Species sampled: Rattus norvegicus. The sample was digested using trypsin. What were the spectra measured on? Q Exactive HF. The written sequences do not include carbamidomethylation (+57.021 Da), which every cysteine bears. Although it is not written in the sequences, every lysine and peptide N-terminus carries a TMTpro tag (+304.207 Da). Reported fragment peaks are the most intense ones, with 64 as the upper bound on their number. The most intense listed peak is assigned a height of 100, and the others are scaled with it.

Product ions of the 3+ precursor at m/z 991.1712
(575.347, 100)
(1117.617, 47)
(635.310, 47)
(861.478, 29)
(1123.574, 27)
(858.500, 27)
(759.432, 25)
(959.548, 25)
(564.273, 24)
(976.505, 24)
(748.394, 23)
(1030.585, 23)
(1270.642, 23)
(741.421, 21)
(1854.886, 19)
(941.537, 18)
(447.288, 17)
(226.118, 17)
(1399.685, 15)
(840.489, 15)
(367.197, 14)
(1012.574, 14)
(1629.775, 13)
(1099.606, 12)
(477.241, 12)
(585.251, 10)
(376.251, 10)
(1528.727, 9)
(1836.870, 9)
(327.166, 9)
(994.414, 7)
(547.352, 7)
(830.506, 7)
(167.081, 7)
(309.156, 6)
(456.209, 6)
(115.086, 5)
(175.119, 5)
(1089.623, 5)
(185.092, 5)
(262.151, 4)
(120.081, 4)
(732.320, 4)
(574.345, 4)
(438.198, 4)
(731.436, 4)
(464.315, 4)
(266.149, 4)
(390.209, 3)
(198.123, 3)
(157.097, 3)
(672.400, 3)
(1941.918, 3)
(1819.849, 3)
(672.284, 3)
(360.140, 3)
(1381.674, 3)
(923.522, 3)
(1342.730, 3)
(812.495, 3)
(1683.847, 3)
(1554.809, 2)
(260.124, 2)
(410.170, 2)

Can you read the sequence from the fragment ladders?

The neutral mass is 2970.492 Da for the 3+ precursor at m/z 991.1712.

y series, C-terminal end first, starting from the mass of water plus a proton (19.018):
y1 175.119: +156.101 = R
y2 262.151: +87.032 = S
y3 390.209: +128.058 = Q
y4 477.241: +87.032 = S
y5 564.273: +87.032 = S
y6 635.310: +71.037 = A
y7 748.394: +113.084 = L/I
y8 861.478: +113.084 = L/I
y9 976.505: +115.027 = D
y10 1123.574: +147.069 = F
y11 1270.642: +147.068 = F
y12 1399.685: +129.043 = E
y13 1528.727: +129.042 = E
y14 1629.775: +101.048 = T
y16 1854.886: +225.111 = a gap that fits P + Q (order open)
y17 1941.918: +87.032 = S
Remainder from the last y ion to MH+: 1029.58 = an unread stretch

b ladder (N-terminus first), start = proton (1.007):
b1 376.251: +375.244 = A with the terminal +304.21
b2 447.288: +71.037 = A
b3 575.347: +128.059 = Q
b4 672.400: +97.053 = P
b5 759.432: +87.032 = S
b6 858.500: +99.068 = V
b7 959.548: +101.048 = T
b8 1030.585: +71.037 = A
b9 1117.617: +87.032 = S
b11 1342.730: +225.113 = a gap that fits P + Q (order open)

The steps fix AAQPSVTAS<225.113>TEEFFDLLASSQSR, where a mass stands for residues that they leave open. Mass does not tell L from I, so L stands for either.

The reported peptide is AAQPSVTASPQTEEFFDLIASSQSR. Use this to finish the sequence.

PQ accounts for the 225.113 gap (calc. 225.111).
Whole peptide: calculated 2970.490 Da, measured 2970.492.

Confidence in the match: confident
Explained peaks:
- imm. F, 120.081
- int(PS-CO), 157.097
- int(PS-H2O), 167.081
- y1, 175.119
- int(PS), 185.092
- int(QP-CO), 198.123
- int(QP), 226.118
- int(TAS), 260.124
- y2, 262.151
- y6-H2O++, 309.156
- int(PQT), 327.166
- int(TEE), 360.140
- b1, 376.251
- y3, 390.209
- int(FFD), 410.170
- b2, 447.288
- int(PQTE), 456.209
- y4, 477.241
- a3, 547.352
- y5, 564.273
- b3, 575.347
- int(PQTEE), 585.251
- y6, 635.310
- b4, 672.400
- a5, 731.436
- int(PQTEEF), 732.320
- b5-H2O, 741.421
- y7, 748.394
- b5, 759.432
- a6, 830.506
- b6-H2O, 840.489
- b6, 858.500
- y8, 861.478
- b7-H2O, 941.537
- b7, 959.548
- y9, 976.505
- b8-H2O, 1012.574
- b8, 1030.585
- a9, 1089.623
- b9-H2O, 1099.606
- b9, 1117.617
- y10, 1123.574
- y11, 1270.642
- b11, 1342.730
- y12-H2O, 1381.674
- y12, 1399.685
- y13, 1528.727
- b13-H2O, 1554.809
- y14, 1629.775
- b14-H2O, 1683.847
- y16-H2O, 1836.870
- y16, 1854.886
- y17, 1941.918